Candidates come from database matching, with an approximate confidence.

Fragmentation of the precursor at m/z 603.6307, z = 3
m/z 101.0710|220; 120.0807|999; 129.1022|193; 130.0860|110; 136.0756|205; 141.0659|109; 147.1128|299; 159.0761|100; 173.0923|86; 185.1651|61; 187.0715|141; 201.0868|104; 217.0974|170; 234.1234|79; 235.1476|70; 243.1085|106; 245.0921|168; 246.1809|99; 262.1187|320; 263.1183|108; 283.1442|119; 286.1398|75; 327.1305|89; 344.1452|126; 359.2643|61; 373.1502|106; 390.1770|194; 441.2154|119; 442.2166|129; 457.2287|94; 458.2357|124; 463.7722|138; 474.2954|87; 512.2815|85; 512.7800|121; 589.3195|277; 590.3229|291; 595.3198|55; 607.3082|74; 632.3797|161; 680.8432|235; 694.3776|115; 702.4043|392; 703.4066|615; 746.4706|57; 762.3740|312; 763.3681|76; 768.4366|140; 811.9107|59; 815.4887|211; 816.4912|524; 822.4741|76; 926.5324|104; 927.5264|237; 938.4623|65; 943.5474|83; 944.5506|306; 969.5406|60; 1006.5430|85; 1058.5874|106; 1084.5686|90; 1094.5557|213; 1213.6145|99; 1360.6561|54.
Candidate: ADVYFEDFKFSEAIK, probability 99%
Modifications: none; Theoretical neutral mass: 1807.8669 Da; Share of listed intensity explained: 31%; Cleavages seen: 9 of 14; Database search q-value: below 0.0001; Source protein: OmpA/MotB domain protein (Celly_3258, F0RF59); Neutral mass: 1807.870 Da; Residues the ladder does not order: A1-D2, F10-I14
Peak annotations:
  120.0807 immonium F
  129.1022 y1-H2O
  130.0860 y1-NH3
  136.0756 immonium Y
  147.1128 y1
  159.0761 a2
  187.0715 b2
  286.1398 b3
  607.3082 y10^2+
  680.8432 y11^2+
  694.3776 y6
  762.3740 y12^2+
  811.9107 y13^2+
  822.4741 y7
  969.5406 y8
  1084.5686 y9
  1213.6145 y10

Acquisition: Organisms in this study: Cellulophaga lytica and Pseudosulfitobacter pseudonitzschiae. Sample details: material: cells from agar colonies; medium: RMAR agar (1.2% agar). Digestion was done with trypsin. Which instrument and fragmentation? Orbitrap Exploris 480 and HCD.